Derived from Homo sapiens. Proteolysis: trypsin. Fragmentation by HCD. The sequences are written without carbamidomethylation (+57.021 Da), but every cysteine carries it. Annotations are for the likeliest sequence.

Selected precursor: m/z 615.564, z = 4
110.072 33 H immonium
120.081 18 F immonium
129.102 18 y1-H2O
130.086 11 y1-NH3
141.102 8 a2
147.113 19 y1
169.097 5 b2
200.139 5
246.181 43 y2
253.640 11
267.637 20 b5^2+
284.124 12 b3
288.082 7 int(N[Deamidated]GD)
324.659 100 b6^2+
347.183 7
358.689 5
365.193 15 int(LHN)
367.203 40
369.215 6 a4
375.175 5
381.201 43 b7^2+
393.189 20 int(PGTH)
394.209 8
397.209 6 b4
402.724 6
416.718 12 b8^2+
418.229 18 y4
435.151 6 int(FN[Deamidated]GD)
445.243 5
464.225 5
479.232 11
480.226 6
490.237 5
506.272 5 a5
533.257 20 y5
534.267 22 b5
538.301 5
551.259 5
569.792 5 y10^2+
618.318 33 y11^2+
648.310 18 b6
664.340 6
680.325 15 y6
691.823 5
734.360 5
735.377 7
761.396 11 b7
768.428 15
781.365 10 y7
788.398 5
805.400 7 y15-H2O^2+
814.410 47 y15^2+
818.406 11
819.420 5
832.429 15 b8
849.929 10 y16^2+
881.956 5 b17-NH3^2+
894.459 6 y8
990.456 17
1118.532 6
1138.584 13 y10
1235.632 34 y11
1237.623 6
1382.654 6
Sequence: PADLHNLAPGTHPPFLTFN[Deamidated]GDVK
Confidence: very strong
Modifications: deamidation on N19
Theoretical neutral mass: 2458.2281 Da
Bonds covered: 16 of 22
From protein: Chloride intracellular channel protein 5 (CLIC5, Q9NZA1)
Species: Homo sapiens
Precursor neutral mass: 2458.227 Da